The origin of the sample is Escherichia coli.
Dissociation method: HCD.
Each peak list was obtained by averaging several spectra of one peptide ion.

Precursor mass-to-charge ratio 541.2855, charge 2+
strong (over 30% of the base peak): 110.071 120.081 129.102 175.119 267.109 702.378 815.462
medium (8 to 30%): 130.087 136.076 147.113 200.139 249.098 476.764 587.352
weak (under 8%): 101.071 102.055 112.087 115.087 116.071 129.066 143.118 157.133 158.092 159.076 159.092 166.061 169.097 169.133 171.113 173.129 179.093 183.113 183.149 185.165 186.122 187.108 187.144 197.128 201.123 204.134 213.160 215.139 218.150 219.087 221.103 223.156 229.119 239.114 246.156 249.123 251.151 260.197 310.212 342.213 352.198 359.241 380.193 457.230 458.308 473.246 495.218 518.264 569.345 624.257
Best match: (+42.01)-SHLDEVIAR, 0.99
Formula: C46H76N14O16; Matched intensity: 64%; Cleavages seen: 8 of 8; Organism: Escherichia coli
Identified fragments:
a1+ 102.055
immonium H 110.071
immonium R-NH3 112.087
y1-NH3+ 158.092
y1+ 175.119
internal-VI-CO 185.165
internal-LD-CO 201.123
internal-VI 213.160
internal-HL-CO 223.156
internal-LD 229.119
a2+ 239.114
y2+ 246.156
b2-H2O+ 249.098
internal-HL 251.151
b2+ 267.109
y3-NH3+ 342.213
a3+ 352.198
y3+ 359.241
b3+ 380.193
internal-LDEV 457.230
y4+ 458.308
y8++ 476.764
b4+ 495.218
y5-H2O+ 569.345
y5+ 587.352
b5+ 624.257
y6+ 702.378
y7+ 815.462